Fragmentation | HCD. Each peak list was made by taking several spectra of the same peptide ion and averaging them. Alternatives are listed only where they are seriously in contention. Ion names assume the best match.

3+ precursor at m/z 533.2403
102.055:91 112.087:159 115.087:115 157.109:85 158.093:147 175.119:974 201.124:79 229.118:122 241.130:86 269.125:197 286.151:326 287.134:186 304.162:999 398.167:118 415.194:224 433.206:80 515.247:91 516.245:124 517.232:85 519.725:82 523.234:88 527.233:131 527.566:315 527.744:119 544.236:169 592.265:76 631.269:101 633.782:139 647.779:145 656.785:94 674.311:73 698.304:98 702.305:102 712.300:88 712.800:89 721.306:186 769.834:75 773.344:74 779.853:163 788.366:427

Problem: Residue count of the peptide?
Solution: It contains 14 residues.

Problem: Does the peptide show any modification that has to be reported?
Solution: Yes: a sodium ion in place of a proton on E10.

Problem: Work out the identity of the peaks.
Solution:
m/z 175.119: y1
m/z 304.162: y2
m/z 433.206: y3
m/z 527.744: y10²⁺
m/z 592.265: y11²⁺
m/z 656.785: y12²⁺
m/z 721.306: y13²⁺
m/z 286.151: b2
m/z 415.194: b3
m/z 544.236: b4
m/z 631.269: b5
m/z 702.305: b6
m/z 773.344: b7
m/z 647.779: b12²⁺
m/z 712.300: b13²⁺
m/z 157.109: y1-H2O
m/z 158.093: y1-NH3
m/z 287.134: y2-NH3
m/z 515.247: y4-NH3
m/z 712.800: y13-NH3²⁺
m/z 269.125: b2-NH3
m/z 398.167: b3-NH3
m/z 516.245: a4
m/z 674.311: a6
m/z 527.233: parent-H2O³⁺
m/z 527.566: parent-NH3³⁺
m/z 201.124: internal VE-CO
m/z 229.118: internal VE
m/z 102.055: imm. E
m/z 112.087: imm. R-NH3

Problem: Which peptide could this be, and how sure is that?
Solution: REEESAAAAEVEER with a sodium ion in place of a proton (+21.982 Da) (unlocalised), 0.99

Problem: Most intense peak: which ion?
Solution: The peak at m/z 304.162 belongs to y2, i.e. the last 2 residues (ER), charge 1+.

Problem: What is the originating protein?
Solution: DNA-binding protein H-NS (hns, P0ACF8), residues 41 to 54.

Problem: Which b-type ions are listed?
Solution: b2, b3, b4, b5, b6, b7, b12 and b13.

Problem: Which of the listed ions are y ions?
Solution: y1, y2, y3, y10, y11, y12 and y13.